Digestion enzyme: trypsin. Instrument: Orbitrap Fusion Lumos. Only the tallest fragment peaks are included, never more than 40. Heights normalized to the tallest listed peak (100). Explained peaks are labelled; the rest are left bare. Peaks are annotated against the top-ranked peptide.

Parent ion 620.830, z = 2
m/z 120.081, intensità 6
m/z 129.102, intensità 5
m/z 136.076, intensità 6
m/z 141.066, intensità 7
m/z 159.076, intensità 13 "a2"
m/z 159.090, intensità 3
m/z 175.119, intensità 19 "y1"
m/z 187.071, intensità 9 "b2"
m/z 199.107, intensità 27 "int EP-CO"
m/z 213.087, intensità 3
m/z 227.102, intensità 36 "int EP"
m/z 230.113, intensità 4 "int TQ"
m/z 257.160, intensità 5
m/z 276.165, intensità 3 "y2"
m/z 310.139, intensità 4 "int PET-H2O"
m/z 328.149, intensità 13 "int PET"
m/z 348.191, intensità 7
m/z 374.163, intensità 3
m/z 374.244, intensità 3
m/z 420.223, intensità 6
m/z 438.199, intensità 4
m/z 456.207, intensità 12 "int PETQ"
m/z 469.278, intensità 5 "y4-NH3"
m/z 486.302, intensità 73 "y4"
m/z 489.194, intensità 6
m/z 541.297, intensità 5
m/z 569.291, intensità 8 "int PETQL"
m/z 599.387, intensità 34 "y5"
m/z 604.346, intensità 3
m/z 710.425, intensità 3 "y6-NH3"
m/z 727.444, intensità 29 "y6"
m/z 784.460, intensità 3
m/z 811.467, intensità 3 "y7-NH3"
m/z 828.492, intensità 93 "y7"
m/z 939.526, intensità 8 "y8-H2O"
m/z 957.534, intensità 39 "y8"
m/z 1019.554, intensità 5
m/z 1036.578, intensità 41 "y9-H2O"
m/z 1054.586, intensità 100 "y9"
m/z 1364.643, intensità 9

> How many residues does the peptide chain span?
Residue count: 11.

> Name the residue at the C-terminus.
Arginine, written R.

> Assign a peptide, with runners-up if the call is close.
{"GEPETQLPLTR": 0.99}

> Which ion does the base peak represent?
m/z 1054.586 is y9: the last 9 residues (PETQLPLTR), charge 1+.